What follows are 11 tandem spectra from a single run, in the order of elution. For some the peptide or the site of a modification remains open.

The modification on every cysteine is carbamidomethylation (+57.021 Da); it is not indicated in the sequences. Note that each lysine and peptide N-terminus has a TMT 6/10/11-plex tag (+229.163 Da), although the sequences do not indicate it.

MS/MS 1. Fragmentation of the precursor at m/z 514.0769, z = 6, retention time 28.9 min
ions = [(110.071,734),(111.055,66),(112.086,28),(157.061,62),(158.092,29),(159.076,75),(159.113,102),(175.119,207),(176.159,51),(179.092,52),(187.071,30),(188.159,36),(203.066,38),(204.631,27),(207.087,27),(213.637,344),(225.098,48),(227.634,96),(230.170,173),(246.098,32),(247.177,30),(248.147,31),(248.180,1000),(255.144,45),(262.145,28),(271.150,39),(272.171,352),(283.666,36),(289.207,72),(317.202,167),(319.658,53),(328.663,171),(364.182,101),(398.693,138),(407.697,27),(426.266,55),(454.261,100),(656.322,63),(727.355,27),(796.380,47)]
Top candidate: not identified

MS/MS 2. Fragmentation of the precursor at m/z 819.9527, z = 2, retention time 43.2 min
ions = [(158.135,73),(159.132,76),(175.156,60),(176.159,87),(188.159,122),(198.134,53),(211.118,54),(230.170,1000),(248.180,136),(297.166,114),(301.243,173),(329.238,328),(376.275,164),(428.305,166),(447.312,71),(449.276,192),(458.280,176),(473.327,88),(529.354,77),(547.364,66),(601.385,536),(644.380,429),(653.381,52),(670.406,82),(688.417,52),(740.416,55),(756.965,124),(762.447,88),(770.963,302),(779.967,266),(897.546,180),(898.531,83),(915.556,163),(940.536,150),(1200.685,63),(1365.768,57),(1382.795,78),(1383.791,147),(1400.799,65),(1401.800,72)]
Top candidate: VVT[Phospho]N[Deamidated]ARSPGAK
Confidence: probable, 85%
Also possible: none
Protein's organism: Homo sapiens
Fragment assignments: {"230.170": "tag ion", "601.385": "y4", "329.238": "b1", "770.963": "precursor-98^2+", "449.276": "y7-18^2+", "897.546": "y7-18", "458.280": "y7^2+", "301.243": "a1", "428.305": "b2", "376.275": "y1", "915.556": "y7", "940.536": "b7-98", "898.531": "y7-17", "670.406": "y5-18", "447.312": "y2", "688.417": "y5"}

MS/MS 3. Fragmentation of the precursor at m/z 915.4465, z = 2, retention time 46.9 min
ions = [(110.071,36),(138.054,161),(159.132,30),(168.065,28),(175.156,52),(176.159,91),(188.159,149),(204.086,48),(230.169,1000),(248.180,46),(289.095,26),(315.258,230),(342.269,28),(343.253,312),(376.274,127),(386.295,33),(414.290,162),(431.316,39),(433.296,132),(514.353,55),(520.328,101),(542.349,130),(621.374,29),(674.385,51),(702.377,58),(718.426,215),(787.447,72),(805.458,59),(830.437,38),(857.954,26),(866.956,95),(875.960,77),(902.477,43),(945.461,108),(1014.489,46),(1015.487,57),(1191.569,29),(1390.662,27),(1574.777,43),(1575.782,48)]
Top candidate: IAQCQDS[Phospho]PTSGK
Confidence: confident, 99%
Also possible: none
Protein's organism: Homo sapiens
Fragment assignments: {"230.169": "tag ion", "343.253": "b1", "315.258": "a1", "718.426": "y5", "414.290": "b2", "433.296": "y2", "542.349": "b3", "376.274": "y1", "945.461": "b6", "520.328": "y3", "787.447": "y6-98", "702.377": "b4", "1015.487": "b7-98 M+1", "514.353": "a3", "674.385": "a4", "1014.489": "b7-98", "902.477": "y7-98", "830.437": "b5", "386.295": "a2", "621.374": "y4", "289.095": "int. QC"}

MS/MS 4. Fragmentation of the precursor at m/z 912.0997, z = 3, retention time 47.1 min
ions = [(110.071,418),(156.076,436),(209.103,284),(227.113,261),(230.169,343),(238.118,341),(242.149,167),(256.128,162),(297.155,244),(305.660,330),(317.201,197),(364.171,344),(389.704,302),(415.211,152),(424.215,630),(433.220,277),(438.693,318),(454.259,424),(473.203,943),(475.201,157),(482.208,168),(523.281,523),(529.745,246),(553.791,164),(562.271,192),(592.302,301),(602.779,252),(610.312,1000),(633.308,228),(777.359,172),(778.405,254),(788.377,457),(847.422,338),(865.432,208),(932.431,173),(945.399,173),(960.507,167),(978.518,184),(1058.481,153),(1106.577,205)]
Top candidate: SHSS[Phospho]PASLQLGTGAGAAGSPAQQHAH
Confidence: likely, 70%
Also possible: SHS[Phospho]SPASLQLGTGAGAAGSPAQQHAH [unlikely, 15%]
Positional isomers that this scan does not fully resolve.
Protein's organism: Homo sapiens
Fragment assignments under the best match: {"610.312": "b4-98", "473.203": "b7-18^2+", "523.281": "b3-18", "788.377": "y7", "156.076": "y1", "454.259": "b2", "110.071": "imm. H", "364.171": "y3", "230.169": "tag ion", "238.118": "int. PAS-18", "305.660": "b4-98^2+", "438.693": "b6^2+", "389.704": "b6-98^2+", "209.103": "y2-18", "433.220": "b7-98^2+", "227.113": "y2", "778.405": "b6-98", "602.779": "b9^2+", "529.745": "b8-18^2+", "297.155": "int. PAQ", "633.308": "int. PAQQHA", "865.432": "b7-98", "1106.577": "b9-98", "317.201": "b1", "562.271": "int. PAQQH", "978.518": "b8-98", "945.399": "b7-18", "932.431": "y9", "482.208": "b7^2+", "242.149": "int. LQ", "553.791": "b9-98^2+", "256.128": "int. PAS", "475.201": "y4-17", "1058.481": "b8-18"}

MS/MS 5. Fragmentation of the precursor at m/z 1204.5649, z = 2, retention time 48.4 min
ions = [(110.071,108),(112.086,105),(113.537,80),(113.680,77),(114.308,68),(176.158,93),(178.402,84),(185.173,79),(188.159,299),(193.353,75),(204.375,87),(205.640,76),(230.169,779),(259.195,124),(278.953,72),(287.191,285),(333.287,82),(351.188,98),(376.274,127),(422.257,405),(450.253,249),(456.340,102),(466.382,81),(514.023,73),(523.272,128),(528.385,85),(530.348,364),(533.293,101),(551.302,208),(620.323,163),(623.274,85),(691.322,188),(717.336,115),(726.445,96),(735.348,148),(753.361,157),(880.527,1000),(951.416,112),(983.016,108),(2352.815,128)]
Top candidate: GYTSDS[Phospho]EVYTDHGRPGK as its M+1 isotope
Confidence: probable, 85%
Also possible: GYTSDSEVYT[Phospho]DHGRPGK as its M+1 isotope [unlikely, 5%]
Positional isomers that this scan does not fully resolve.
Protein's organism: Homo sapiens
Fragment assignments under the best match: {"880.527": "y6", "230.169": "tag ion", "422.257": "a2", "530.348": "y3", "287.191": "b1", "450.253": "b2", "551.302": "b3", "620.323": "b4-18", "753.361": "b5", "735.348": "b5-18", "376.274": "y1", "259.195": "a1", "951.416": "b7-98", "110.071": "imm. H", "112.086": "imm. R-17", "533.293": "b3-18", "351.188": "int. HGR", "726.445": "y5-17"}

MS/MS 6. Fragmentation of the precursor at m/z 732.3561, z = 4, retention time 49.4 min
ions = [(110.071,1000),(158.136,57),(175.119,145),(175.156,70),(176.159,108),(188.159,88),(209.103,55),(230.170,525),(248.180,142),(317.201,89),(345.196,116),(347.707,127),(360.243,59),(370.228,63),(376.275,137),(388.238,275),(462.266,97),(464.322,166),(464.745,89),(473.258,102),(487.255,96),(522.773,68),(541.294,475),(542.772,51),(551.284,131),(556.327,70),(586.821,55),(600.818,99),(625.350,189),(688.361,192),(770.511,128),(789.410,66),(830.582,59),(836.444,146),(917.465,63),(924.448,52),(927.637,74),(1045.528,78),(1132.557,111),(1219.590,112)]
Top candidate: SAPAS[Phospho]PNHAGVLSAHSSGAQTPESLSR as its M+1 isotope
Confidence: confident, 99%
Also possible: none
Protein's organism: Homo sapiens
Fragment assignments: {"110.071": "imm. H", "230.170": "tag ion", "388.238": "b2", "688.361": "y6", "625.350": "b5-98", "836.444": "b7-98", "175.119": "y1", "551.284": "b10-98^2+", "1219.590": "y12", "1132.557": "y11", "600.818": "b11-98^2+", "462.266": "y4", "487.255": "b8-98^2+", "317.201": "b1", "1045.528": "y10", "556.327": "b4", "522.773": "b9-98^2+", "789.410": "y7", "917.465": "y8", "370.228": "b2-18", "360.243": "a2", "209.103": "int. HA"}

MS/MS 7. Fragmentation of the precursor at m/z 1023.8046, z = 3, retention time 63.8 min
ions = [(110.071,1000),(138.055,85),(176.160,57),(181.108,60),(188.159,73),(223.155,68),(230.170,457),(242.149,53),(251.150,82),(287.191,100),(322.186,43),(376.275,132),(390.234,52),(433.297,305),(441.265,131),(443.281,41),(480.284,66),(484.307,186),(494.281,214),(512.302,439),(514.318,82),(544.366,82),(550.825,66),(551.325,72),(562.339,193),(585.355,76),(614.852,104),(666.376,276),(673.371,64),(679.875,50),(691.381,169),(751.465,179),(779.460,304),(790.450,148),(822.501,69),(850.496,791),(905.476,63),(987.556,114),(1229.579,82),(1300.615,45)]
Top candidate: GPGAPGLAHLQES[Phospho]QAGS[Phospho]DTDVEEGK as its M+1 isotope
Confidence: unlikely, 35%
Also possible: GPGAPGLAHLQESQAGS[Phospho]DT[Phospho]DVEEGK as its M+1 isotope [unlikely, 30%]; GPGAPGLAHLQES[Phospho]QAGSDT[Phospho]DVEEGK as its M+1 isotope [unlikely, 30%]
Positional isomers that this scan does not fully resolve.
Protein's organism: Homo sapiens
Fragment assignments under the best match: {"110.071": "imm. H", "850.496": "b8", "230.170": "tag ion", "512.302": "b4", "433.297": "y2", "779.460": "b7", "666.376": "b6", "494.281": "b9^2+", "562.339": "y3", "484.307": "a4", "751.465": "a7", "691.381": "y4", "790.450": "y5", "376.275": "y1", "441.265": "b3", "987.556": "b9", "614.852": "b11^2+", "287.191": "b1", "251.150": "int. HL", "551.325": "b10^2+ M+1", "822.501": "a8", "223.155": "int. HL-28", "550.825": "b10^2+", "673.371": "y4-18", "905.476": "y6", "242.149": "int. LQ", "322.186": "int. LAH"}

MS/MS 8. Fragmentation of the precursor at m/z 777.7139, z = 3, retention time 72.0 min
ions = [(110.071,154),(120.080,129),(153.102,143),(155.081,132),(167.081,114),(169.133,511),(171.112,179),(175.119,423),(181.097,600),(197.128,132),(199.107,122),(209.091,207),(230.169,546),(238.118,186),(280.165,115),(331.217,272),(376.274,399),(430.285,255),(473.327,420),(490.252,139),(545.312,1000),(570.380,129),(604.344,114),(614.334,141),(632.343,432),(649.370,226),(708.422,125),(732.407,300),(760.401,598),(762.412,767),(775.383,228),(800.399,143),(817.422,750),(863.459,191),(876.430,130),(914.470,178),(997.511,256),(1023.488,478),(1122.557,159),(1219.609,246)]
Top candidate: MEIGDTLSTAEESS[Phospho]PPK as its M+1 isotope
Confidence: possible, 60%
Also possible: MEIGDTLSTAEES[Phospho]SPPK as its M+1 isotope [unlikely, 15%]
Positional isomers that this scan does not fully resolve.
Fragment assignments under the best match: {"230.169": "tag ion", "473.327": "y2", "376.274": "y1", "775.383": "b5", "490.252": "b2", "876.430": "b6", "570.380": "y3"}

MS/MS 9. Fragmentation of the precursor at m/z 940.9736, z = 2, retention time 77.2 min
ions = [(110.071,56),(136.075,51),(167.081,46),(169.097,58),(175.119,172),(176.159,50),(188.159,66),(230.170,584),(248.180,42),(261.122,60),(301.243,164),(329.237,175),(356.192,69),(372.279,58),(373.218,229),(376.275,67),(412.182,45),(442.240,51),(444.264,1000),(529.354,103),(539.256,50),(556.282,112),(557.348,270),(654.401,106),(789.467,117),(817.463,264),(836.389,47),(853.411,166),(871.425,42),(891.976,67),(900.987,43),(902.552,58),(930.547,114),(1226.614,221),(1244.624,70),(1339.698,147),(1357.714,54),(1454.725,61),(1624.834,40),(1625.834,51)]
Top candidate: VDLPYIPAENS[Phospho]PTR
Confidence: confident, 99%
Also possible: none
Protein's organism: Homo sapiens
Fragment assignments: {"444.264": "b2", "230.170": "tag ion", "557.348": "b3", "817.463": "b5", "373.218": "y3", "1226.614": "y11-98", "329.237": "b1", "175.119": "y1", "853.411": "y8-98", "301.243": "a1", "1339.698": "y12-98", "789.467": "a5", "930.547": "b6", "556.282": "y5-98", "654.401": "b4", "529.354": "a3", "356.192": "y3-17", "891.976": "precursor-98^2+", "1454.725": "y13-98", "261.122": "int. PY", "902.552": "a6", "169.097": "int. PA", "442.240": "y4-98", "136.075": "imm. Y", "412.182": "int. PAEN"}

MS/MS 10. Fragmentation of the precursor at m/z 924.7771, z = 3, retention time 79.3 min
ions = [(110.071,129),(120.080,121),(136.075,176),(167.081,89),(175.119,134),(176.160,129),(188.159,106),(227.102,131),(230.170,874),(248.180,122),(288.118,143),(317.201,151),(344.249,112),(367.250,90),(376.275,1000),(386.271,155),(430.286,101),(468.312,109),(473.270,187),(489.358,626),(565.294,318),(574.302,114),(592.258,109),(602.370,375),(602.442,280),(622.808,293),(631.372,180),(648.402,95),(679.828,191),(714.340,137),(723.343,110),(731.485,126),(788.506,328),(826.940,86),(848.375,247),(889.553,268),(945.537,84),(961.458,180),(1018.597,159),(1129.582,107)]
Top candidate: RVYLS[Phospho]DSDNNS[Phospho]LETGEILK as its M+1 isotope
Confidence: probable, 85%
Also possible: RVYLS[Phospho]DS[Phospho]DNNSLETGEILK as its M+1 isotope [unlikely, 5%]
Positional isomers that this scan does not fully resolve.
Protein's organism: Homo sapiens
Fragment assignments under the best match: {"376.275": "y1", "230.170": "tag ion", "489.358": "y2", "788.506": "y5", "602.442": "y3", "889.553": "y6", "473.270": "b6-98^2+", "631.372": "b3-17", "136.075": "imm. Y", "1018.597": "y7", "386.271": "b1", "288.118": "int. ETG", "731.485": "y4", "574.302": "b8-98^2+", "468.312": "b2-17", "648.402": "b3", "945.537": "b6-98"}

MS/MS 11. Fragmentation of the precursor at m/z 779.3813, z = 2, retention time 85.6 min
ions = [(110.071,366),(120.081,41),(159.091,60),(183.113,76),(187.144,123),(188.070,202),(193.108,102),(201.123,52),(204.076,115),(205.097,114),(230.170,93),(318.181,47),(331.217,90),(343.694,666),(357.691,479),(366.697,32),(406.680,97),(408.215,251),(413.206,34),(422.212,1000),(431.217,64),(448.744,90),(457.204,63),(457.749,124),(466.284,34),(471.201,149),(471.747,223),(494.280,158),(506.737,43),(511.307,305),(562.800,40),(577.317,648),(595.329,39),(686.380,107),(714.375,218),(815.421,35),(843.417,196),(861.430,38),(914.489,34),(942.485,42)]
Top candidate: TYT[Phospho]HEVVTLW
Confidence: confident, 99%
Also possible: none
Fragment assignments: {"422.212": "b5-98^2+", "577.317": "b3-98", "110.071": "imm. H", "471.747": "b6-98^2+", "714.375": "b4-98", "843.417": "b5-98", "494.280": "b2", "471.201": "b5^2+", "205.097": "y1", "230.170": "tag ion", "331.217": "b1", "183.113": "int. VT-18", "159.091": "imm. W", "201.123": "int. VT", "318.181": "y2", "942.485": "b6-98", "466.284": "a2"}

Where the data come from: The origin of the sample is Homo sapiens. Conditions of this sample: strain: KKU-100; material: biliary tract cancer cells; extract: IMAC phosphopeptide enrichment. Proteins were digested with trypsin. Spectra from Q Exactive.